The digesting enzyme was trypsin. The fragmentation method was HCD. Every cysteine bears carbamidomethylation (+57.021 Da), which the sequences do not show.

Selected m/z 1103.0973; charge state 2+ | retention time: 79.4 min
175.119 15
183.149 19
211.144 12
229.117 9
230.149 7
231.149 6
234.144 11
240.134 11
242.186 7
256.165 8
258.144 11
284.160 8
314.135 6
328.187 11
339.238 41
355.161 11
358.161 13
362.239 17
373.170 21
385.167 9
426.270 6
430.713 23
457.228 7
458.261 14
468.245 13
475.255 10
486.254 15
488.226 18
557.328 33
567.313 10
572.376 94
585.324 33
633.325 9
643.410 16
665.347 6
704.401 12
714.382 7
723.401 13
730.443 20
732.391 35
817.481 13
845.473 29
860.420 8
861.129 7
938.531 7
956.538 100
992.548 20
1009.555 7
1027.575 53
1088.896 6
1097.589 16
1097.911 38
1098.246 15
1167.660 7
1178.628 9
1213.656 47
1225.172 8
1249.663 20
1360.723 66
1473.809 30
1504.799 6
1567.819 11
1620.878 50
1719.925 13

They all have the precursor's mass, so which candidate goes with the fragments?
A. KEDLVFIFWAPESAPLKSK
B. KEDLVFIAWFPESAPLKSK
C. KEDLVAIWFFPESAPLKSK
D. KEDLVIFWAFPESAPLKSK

KEDLVFIFWAPESAPLKSK (A). How many b and y ions does each candidate match? 20 for A, 17 for B, 13 for C and 15 for D.

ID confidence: very high
Explained peaks:
956.538	y9
572.376	y5
1360.723	y12
1027.575	y10
1620.878	y14
1213.656	y11
339.238	internal-PLK
732.391	b6
557.328	a5
585.324	b5
1473.809	y13
845.473	b7
373.170	b3
992.548	b8
1249.663	b10
730.443	y7
183.149	internal-PL-CO
362.239	y3
643.410	y6
486.254	b4
458.261	a4
817.481	a7
358.161	internal-EDL
468.245	b4-H2O
704.401	a6
211.144	internal-PL
240.134	b2-H2O
328.187	internal-DLV
355.161	b3-H2O
258.144	b2
234.144	y2
567.313	b5-H2O
475.255	internal-DLVF
1178.628	b9
229.117	internal-DL
457.228	internal-EDLV
938.531	y9-H2O
714.382	b6-H2O
230.149	a2
242.186	internal-LK
665.347	b11-NH3++
426.270	internal-PLKS
314.135	internal-PES